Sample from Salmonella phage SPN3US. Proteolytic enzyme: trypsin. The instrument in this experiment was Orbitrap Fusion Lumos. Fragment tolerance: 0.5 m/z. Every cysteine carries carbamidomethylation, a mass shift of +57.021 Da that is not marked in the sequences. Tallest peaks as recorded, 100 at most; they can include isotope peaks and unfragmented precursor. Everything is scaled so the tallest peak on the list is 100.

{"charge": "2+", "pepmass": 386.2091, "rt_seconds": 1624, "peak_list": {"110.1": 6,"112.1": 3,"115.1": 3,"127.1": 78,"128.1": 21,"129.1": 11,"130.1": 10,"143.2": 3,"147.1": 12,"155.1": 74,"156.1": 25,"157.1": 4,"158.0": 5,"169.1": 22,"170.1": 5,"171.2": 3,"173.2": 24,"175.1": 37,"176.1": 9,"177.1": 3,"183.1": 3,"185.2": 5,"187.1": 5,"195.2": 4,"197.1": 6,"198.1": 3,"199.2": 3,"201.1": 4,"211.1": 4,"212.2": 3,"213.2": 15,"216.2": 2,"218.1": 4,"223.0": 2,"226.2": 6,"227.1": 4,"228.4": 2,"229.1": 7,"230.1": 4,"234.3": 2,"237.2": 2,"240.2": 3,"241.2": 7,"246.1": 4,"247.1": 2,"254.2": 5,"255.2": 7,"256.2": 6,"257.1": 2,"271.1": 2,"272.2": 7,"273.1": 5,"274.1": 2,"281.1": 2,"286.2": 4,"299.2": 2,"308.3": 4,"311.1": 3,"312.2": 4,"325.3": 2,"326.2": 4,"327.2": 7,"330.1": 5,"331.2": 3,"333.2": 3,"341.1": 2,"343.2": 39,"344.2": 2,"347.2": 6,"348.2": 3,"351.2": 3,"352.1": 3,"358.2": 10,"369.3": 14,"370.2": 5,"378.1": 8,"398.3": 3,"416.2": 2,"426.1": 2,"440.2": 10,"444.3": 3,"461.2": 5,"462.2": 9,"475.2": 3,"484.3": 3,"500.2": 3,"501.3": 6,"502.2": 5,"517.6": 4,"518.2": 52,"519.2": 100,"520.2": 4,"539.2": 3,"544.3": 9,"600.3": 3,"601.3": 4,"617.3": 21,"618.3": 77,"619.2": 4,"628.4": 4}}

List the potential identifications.
GPVGNTAR [99%]

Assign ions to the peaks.
175.1 [y1] | 246.1 [y2] | 347.2 [y3] | 461.2 [y4] | 518.2 [y5] | 617.3 [y6] | 155.1 [b2] | 254.2 [b3] | 311.1 [b4] | 127.1 [a2]

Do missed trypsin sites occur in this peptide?
No site was missed.

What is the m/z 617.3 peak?
m/z 617.3, ion y6, the last 6 residues (VGNTAR), charge 1+.

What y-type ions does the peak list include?
y1, y2, y3, y4, y5 and y6.

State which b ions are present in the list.
b2, b3 and b4.